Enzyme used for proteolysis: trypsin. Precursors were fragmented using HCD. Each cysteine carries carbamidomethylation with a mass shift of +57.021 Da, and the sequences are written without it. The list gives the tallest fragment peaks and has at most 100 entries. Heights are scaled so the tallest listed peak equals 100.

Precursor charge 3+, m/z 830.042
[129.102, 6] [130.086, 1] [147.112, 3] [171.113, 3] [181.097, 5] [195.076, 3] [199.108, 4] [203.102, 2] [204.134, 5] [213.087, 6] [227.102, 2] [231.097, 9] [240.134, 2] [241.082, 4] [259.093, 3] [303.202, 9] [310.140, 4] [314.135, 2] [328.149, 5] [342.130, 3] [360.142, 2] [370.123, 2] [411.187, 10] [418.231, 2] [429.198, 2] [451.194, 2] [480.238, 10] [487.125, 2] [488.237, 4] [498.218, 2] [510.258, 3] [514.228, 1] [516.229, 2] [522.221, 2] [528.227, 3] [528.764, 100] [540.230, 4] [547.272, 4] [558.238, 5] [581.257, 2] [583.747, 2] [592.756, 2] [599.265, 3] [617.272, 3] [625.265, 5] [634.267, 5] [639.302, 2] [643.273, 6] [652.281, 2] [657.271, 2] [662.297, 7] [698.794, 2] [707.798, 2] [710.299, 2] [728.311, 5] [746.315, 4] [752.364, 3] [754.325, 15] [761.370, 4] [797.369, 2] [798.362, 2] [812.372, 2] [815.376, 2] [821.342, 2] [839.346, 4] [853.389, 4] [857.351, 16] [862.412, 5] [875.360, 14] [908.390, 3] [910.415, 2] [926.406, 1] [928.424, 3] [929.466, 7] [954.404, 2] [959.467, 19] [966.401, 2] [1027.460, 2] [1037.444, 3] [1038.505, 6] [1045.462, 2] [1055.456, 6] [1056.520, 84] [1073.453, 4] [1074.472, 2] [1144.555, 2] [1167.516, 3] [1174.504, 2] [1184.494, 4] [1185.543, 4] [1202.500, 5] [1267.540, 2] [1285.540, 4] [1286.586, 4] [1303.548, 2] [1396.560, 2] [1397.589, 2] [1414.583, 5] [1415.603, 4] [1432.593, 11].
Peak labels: 147.11 y1 | 204.13 y2 | 303.20 y3 | 418.23 y4 | 547.27 y5 | 662.30 y6 | 761.37 y7 | 862.41 y8 | 959.47 y9 | 480.24 y9++ | 1056.52 y10 | 528.76 y10++ | 1185.54 y11 | 259.09 b2 | 516.23 b4 | 617.27 b5 | 746.32 b6 | 875.36 b7 | 1073.45 b9 | 1202.50 b10 | 1303.55 b11 | 652.28 b11++ | 1432.59 b12 | 129.10 y1-H2O | 130.09 y1-NH3 | 1038.51 y10-H2O | 798.36 y15-H2O++ | 241.08 b2-H2O | 370.12 b3-H2O | 498.22 b4-H2O | 599.27 b5-H2O | 728.31 b6-H2O | 857.35 b7-H2O | 954.40 b8-H2O | 1055.46 b9-H2O | 528.23 b9-H2O++ | 1184.49 b10-H2O | 592.76 b10-H2O++ | 1285.54 b11-H2O | 643.27 b11-H2O++ | 1414.58 b12-H2O | 707.80 b12-H2O++ | 231.10 a2 | 360.14 a3 | 488.24 a4 | 1045.46 a9 | 1174.50 a10 | 171.11 internal PT-CO | 181.10 internal PT-H2O | 199.11 internal PT | 227.10 internal EP | 310.14 internal EPT-H2O | 328.15 internal EPT | 429.20 internal PTET | 510.26 internal PPTVD | 558.24 internal PTETE | 657.27 internal PTVDED
Top hit: EEEKTEEPTETEPPTVDEDVGK
Confidence: confident
Could also be: none
Mods: none
Elemental formula: C103H162N24O47
Explained intensity: 76%
Cleavages seen: 18 of 21
From protein: Endoplasmin (Hsp90b1, A0A2B4RPD3)
Organism: Stylophora pistillata
Measured neutral mass: 2487.104 Da
Residues the ladder does not order: E3-K4, P8-T9